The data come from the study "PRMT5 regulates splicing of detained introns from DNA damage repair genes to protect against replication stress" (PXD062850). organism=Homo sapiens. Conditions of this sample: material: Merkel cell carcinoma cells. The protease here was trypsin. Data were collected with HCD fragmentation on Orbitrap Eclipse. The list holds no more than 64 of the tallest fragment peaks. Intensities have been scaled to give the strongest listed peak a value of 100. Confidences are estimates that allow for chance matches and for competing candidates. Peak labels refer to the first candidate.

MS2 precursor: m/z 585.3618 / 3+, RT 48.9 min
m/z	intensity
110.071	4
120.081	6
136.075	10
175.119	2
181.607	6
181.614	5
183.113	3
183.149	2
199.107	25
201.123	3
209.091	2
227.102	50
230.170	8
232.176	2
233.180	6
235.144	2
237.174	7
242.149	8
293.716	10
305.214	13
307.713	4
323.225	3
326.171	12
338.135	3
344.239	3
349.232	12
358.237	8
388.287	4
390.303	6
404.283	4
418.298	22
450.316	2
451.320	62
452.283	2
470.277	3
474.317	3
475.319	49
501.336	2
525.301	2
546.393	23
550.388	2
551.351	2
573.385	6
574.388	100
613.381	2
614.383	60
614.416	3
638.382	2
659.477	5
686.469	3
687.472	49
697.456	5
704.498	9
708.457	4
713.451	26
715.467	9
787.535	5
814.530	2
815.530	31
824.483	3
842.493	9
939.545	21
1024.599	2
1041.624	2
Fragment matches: {"y1": 451.320, "y2": 614.383, "y3": 713.451, "y4": 842.493, "y5": 939.545, "y5 2+": 470.277, "b1": 418.298, "b2": 475.319, "b3": 574.388, "b4": 687.472, "b5": 815.530, "b7": 1041.624, "y4-H2O": 824.483, "y6-H2O 2+": 525.301, "b7-NH3": 1024.599, "a1": 390.303, "a3": 546.393, "a4": 659.477, "a5": 787.535, "int. PE-CO": 199.107, "int. PE-H2O": 209.091, "int. PE": 227.102, "int. LQ": 242.149, "int. PEV": 326.171, "immonium Y": 136.075, "whole tag": 305.214}
Putative peptide: [+304.2071]-LGVLQPEVYK[+304.2071]
Assignment confidence: almost certain, 99%
Competing matches: none
PTMs: a TMTpro tag on the N-terminus and a TMTpro tag on K10; Calculated monoisotopic mass: 1753.0635 Da; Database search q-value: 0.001; Precursor neutral mass: 1753.064 Da